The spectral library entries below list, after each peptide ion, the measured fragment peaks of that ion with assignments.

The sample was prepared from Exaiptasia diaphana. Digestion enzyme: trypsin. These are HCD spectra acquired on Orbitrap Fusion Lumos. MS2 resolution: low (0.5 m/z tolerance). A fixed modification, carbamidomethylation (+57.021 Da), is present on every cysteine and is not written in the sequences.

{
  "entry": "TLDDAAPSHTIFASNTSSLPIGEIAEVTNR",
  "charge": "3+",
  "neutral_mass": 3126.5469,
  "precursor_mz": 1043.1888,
  "moz": [120.14, 129.16, 175.11, 183.16, 187.18, 211.17, 215.16, 216.14, 258.15, 268.16, 373.22, 390.25, 397.23, 439.25, 456.21, 489.34, 569.33, 599.99, 601.12, 618.30, 689.43, 690.38, 754.41, 802.48, 803.49, 812.69, 813.59, 881.61, 882.56, 891.63, 931.50, 988.56, 989.56, 990.62, 991.52, 1004.84, 1009.56, 1010.48, 1011.39, 1012.46, 1026.65, 1056.49, 1101.67, 1102.60, 1104.56, 1122.62, 1123.64, 1135.17, 1180.64, 1181.65, 1182.60, 1194.59, 1198.71, 1199.69, 1200.69, 1201.71, 1269.62, 1270.70, 1271.81, 1311.83, 1312.82, 1340.72, 1341.74, 1398.81],
  "int": [4, 4, 5, 12, 11, 5, 5, 4, 4, 4, 4, 7, 6, 5, 4, 8, 6, 17, 4, 6, 13, 4, 5, 11, 6, 5, 5, 4, 4, 4, 7, 29, 17, 7, 4, 5, 5, 5, 4, 7, 4, 4, 7, 5, 4, 7, 4, 4, 5, 4, 4, 5, 100, 69, 25, 6, 6, 6, 5, 5, 4, 9, 7, 5],
  "assignment": ["imm F", "", "y(1)", "", "a(2)", "", "b(2)", "", "", "", "y(3)-NH3", "y(3)", "", "", "", "y(4)", "b(6)-H2O", "y(11)^2", "", "y(5)", "y(6)", "y(6) iso1", "", "y(7)", "y(7) iso1", "", "", "", "", "", "y(8)", "y(9)", "y(9) iso1", "", "", "", "b(10)", "", "", "", "", "", "y(10)", "y(10) iso1", "b(11)-H2O", "b(11)", "b(11) iso1", "", "y(11)-H2O", "", "", "", "y(11)", "y(11) iso1", "", "", "b(12)", "b(12) iso1", "", "y(12)", "y(12) iso1", "b(13)", "b(13) iso1", "y(13)"]
}
Confidence: 0.99

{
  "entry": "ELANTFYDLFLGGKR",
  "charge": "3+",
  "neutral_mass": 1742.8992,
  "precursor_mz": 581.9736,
  "moz": [120.12, 129.20, 136.16, 157.13, 166.11, 175.18, 186.13, 197.18, 215.15, 216.12, 221.17, 225.16, 243.18, 361.20, 362.53, 417.32, 418.27, 453.38, 472.10, 483.57, 489.37, 495.42, 511.33, 522.53, 530.36, 531.49, 534.77, 535.47, 541.37, 564.41, 608.36, 609.08, 618.36, 621.80, 622.52, 642.58, 658.78, 659.44, 670.98, 674.45, 677.43, 678.40, 679.38, 680.27, 707.42, 717.35, 723.56, 730.66, 732.42, 735.74, 736.49, 737.23, 742.36, 743.28, 744.08, 751.61, 790.54, 791.57, 797.50, 884.46, 905.52, 906.56, 1068.64, 1069.59],
  "int": [45, 15, 19, 12, 11, 35, 12, 28, 52, 15, 12, 13, 14, 12, 16, 48, 13, 16, 17, 12, 23, 14, 13, 15, 38, 22, 19, 22, 11, 16, 15, 19, 15, 32, 25, 20, 12, 12, 14, 14, 36, 16, 11, 32, 18, 12, 16, 13, 15, 11, 30, 14, 100, 25, 14, 17, 26, 11, 16, 12, 37, 23, 45, 27],
  "assignment": ["imm F", "", "imm Y", "y(1)-H2O", "", "y(1)", "", "", "a(2)", "", "", "b(2)-H2O", "b(2)", "", "", "y(4)", "y(4) iso1", "y(8)^2", "", "", "", "", "b(5)-H2O", "", "y(5)", "", "", "", "", "", "", "", "", "", "", "", "", "", "", "", "y(6)", "y(6) iso1", "", "", "", "", "", "", "", "", "", "", "", "", "", "y(13)^2", "y(7)", "y(7) iso1", "", "", "y(8)", "y(8) iso1", "y(9)", "y(9) iso1"]
}
Confidence: 0.99

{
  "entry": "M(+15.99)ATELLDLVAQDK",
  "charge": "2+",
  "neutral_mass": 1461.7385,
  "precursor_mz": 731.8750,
  "moz": [120.08, 127.08, 129.16, 130.05, 136.11, 143.09, 147.17, 155.08, 159.11, 173.15, 175.12, 185.13, 187.11, 191.12, 199.18, 201.12, 213.13, 215.21, 216.15, 217.10, 219.15, 226.14, 229.14, 242.17, 243.19, 244.09, 245.08, 258.20, 262.13, 267.14, 286.23, 300.21, 302.10, 342.31, 355.26, 358.22, 390.26, 431.32, 461.30, 470.29, 487.40, 504.40, 544.31, 560.33, 634.43, 635.44, 673.49, 682.62, 713.37, 714.44, 722.65, 734.51, 788.52, 877.58, 901.49, 902.55, 976.51, 977.53, 1014.56, 1015.63, 1104.62, 1143.66, 1144.64, 1244.72],
  "int": [86, 31, 100, 57, 83, 32, 53, 32, 46, 31, 55, 30, 47, 63, 33, 67, 36, 37, 33, 44, 89, 37, 39, 43, 30, 36, 68, 30, 32, 29, 31, 34, 35, 34, 30, 36, 41, 34, 76, 30, 45, 39, 38, 37, 70, 34, 47, 31, 32, 44, 35, 36, 64, 30, 90, 45, 78, 63, 54, 34, 31, 44, 30, 51],
  "assignment": ["a(1)", "", "y(1)-H2O", "", "", "", "y(1)", "", "", "", "", "", "", "a(2)", "", "b(2)-H2O", "", "", "", "", "b(2)", "", "", "", "", "", "", "", "y(2)", "", "", "", "", "", "", "", "y(3)", "", "y(4)", "", "", "", "b(5)-H2O", "y(5)", "", "", "y(6)", "", "", "", "", "", "y(7)", "", "y(8)", "y(8) iso1", "", "", "y(9)", "y(9) iso1", "", "y(10)", "y(10) iso1", "y(11)"]
}
Confidence: 0.99

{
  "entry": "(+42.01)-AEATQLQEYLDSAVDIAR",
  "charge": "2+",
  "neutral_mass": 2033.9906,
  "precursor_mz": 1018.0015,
  "moz": [114.08, 120.11, 136.12, 173.21, 175.07, 226.14, 230.20, 243.13, 246.20, 258.15, 266.15, 283.16, 284.19, 301.16, 314.18, 315.15, 359.26, 360.29, 367.27, 370.27, 371.20, 385.20, 387.19, 397.22, 398.27, 414.26, 415.26, 416.21, 474.35, 475.29, 480.26, 525.32, 526.29, 543.36, 573.45, 638.38, 644.47, 645.39, 656.37, 657.27, 731.43, 732.43, 846.45, 847.45, 913.52, 914.48, 918.47, 959.55, 960.53, 1067.56, 1122.61, 1123.58, 1124.61, 1251.61, 1252.68, 1253.71, 1361.73, 1362.72, 1363.70, 1379.76, 1380.71, 1381.64, 1492.84, 1493.80],
  "int": [17, 16, 15, 15, 39, 15, 22, 85, 43, 17, 17, 16, 25, 14, 96, 15, 65, 21, 25, 17, 21, 21, 19, 100, 27, 21, 73, 17, 56, 34, 15, 61, 21, 54, 30, 30, 26, 16, 54, 20, 93, 35, 87, 30, 50, 17, 15, 74, 32, 19, 94, 54, 16, 83, 61, 20, 15, 38, 23, 60, 39, 16, 29, 27],
  "assignment": ["b(1)", "", "imm Y", "", "y(1)", "b(2)-NH3", "", "b(2)", "y(2)", "", "", "", "", "", "b(3)", "", "y(3)", "y(3) iso1", "", "", "", "", "a(4)", "b(4)-H2O", "b(4)-H2O iso1", "", "b(4)", "b(4) iso1", "y(4)", "", "y(9)^2", "b(5)-H2O", "", "b(5)", "y(5)", "b(6)-H2O", "y(6)", "", "b(6)", "b(6) iso1", "y(7)", "y(7) iso1", "y(8)", "y(8) iso1", "b(8)", "b(8) iso1", "", "y(9)", "y(9) iso1", "", "y(10)", "y(10) iso1", "", "y(11)", "y(11) iso1", "", "y(12)-H2O", "", "", "y(12)", "y(12) iso1", "", "y(13)", "y(13) iso1"]
}
Confidence: 0.99

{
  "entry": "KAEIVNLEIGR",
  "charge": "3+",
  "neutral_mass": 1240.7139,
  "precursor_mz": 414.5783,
  "moz": [120.19, 129.13, 130.14, 136.07, 143.12, 147.17, 157.16, 158.13, 171.13, 173.21, 175.14, 183.16, 185.16, 186.12, 197.16, 199.19, 200.14, 201.17, 215.22, 226.17, 227.13, 231.19, 232.15, 243.23, 244.14, 282.19, 284.12, 288.23, 299.16, 300.15, 301.21, 325.25, 328.22, 329.22, 345.23, 346.42, 356.17, 370.19, 387.33, 395.23, 396.27, 397.29, 398.35, 408.15, 439.39, 440.38, 442.34, 443.44, 456.34, 460.28, 474.32, 475.33, 481.56, 513.45, 516.29, 531.37, 532.27, 535.39, 541.46, 587.42, 638.39, 644.40, 655.37, 701.45],
  "int": [53, 91, 38, 33, 26, 38, 17, 19, 16, 25, 61, 23, 25, 17, 25, 20, 22, 26, 38, 15, 18, 15, 39, 19, 19, 15, 16, 18, 15, 15, 15, 15, 18, 21, 100, 25, 18, 17, 17, 27, 29, 33, 16, 33, 16, 15, 54, 24, 27, 27, 51, 22, 36, 16, 15, 35, 15, 18, 32, 29, 16, 15, 21, 15],
  "assignment": ["", "", "", "", "", "", "y(1)-H2O", "y(1)-NH3", "", "", "y(1)", "b(2)-NH3", "", "", "", "", "b(2)", "", "", "", "", "", "y(2)", "", "", "", "", "", "", "", "", "", "b(6)^2 or y(3)-NH3", "b(3)", "y(3)", "", "", "", "", "", "", "", "", "", "", "", "b(4)", "", "y(4)-H2O", "", "y(4)", "y(4) iso1", "", "", "", "", "", "", "b(5)", "y(5)", "", "", "b(6)", "y(6)"]
}
Confidence: 0.99